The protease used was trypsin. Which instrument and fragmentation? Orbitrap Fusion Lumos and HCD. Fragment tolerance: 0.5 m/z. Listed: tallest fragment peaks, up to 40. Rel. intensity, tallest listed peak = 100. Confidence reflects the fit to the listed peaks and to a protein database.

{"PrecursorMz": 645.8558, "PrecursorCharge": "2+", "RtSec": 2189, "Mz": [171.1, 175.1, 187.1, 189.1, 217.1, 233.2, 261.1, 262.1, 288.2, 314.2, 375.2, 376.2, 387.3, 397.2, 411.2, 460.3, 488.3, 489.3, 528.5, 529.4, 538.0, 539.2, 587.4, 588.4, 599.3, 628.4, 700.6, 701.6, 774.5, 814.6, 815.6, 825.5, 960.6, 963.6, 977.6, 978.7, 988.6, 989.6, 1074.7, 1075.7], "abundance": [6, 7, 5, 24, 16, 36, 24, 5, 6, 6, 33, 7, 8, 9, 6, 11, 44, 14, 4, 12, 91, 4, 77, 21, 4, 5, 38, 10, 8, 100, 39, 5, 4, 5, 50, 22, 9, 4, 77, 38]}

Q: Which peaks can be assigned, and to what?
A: 175.1 y1 +R, 288.2 y2 +L, 387.3 y3 +V, 488.3 y4 +T, 587.4 y5 +V, 700.6 y6 +I, 814.6 y7 +N, 977.6 y8 +Y, 1074.7 y9 +P, 538.0 y9++, 217.1 b2 +SE, 314.2 b3 +P, 960.6 y8-NH3, 189.1 a2, 489.3 y4 M+1, 588.4 y5 M+1, 701.6 y6 M+1, 815.6 y7 M+1, 978.7 y8 M+1, 1075.7 y9 M+1

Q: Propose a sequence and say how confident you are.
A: SEPYNIVTVLR [0.99]

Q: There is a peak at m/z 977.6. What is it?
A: The ion at m/z 977.6 is y8, corresponding to the last 8 residues (YNIVTVLR), charge 1+.

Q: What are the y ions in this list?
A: y1, y2, y3, y4, y5, y6, y7, y8 and y9.

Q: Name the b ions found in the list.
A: b2 and b3.